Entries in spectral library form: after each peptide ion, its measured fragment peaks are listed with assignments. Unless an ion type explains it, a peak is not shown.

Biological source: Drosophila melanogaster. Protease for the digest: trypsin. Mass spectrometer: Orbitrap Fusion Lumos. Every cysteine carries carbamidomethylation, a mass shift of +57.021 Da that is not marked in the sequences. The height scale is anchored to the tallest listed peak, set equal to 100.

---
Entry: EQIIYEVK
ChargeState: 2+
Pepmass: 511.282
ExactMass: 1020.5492
peakList:
  102.055: 7  # a1
  130.088: 3  # y1-NH3
  136.078: 3  # imm. Y
  147.114: 11  # y1
  199.183: 8  # int. II-CO
  227.179: 3  # int. II
  240.101: 40  # b2-H2O
  246.184: 31  # y2
  249.161: 4  # int. IY-CO
  258.112: 17  # b2
  277.157: 4  # int. IY
  293.120: 10  # int. YE
  353.188: 38  # b3-H2O
  357.217: 14  # y3-H2O
  371.199: 4  # b3
  375.228: 15  # y3
  406.204: 14  # int. IYE
  466.270: 7  # b4-H2O
  505.275: 6  # int. IYEV
  519.285: 11  # int. IIYE
  538.296: 100  # y4
  651.381: 97  # y5
  764.465: 90  # y6
  875.492: 6  # y7-NH3
  892.516: 5  # y7
Confidence in the match: 99%

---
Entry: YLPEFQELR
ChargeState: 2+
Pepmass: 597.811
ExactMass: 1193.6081
peakList:
  136.075: 6  # imm. Y
  175.118: 2  # y1
  199.107: 2  # int. PE-CO
  227.103: 4  # int. PE
  249.159: 12  # a2
  277.157: 2  # b2
  288.202: 2  # y2
  692.368: 12  # y5
  821.411: 7  # y6
  918.468: 100  # y7
Confidence in the match: 99%

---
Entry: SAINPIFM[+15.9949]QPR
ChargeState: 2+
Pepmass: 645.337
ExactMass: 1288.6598
peakList:
  272.164: 15  # b3
  452.742: 33  # y7 2+
  694.339: 33  # y5
  807.422: 19  # y6
  840.480: 34  # y7-CH4SO
  904.472: 100  # y7
  1018.507: 40  # b9
  1289.673: 100  # precursor
Confidence in the match: 99%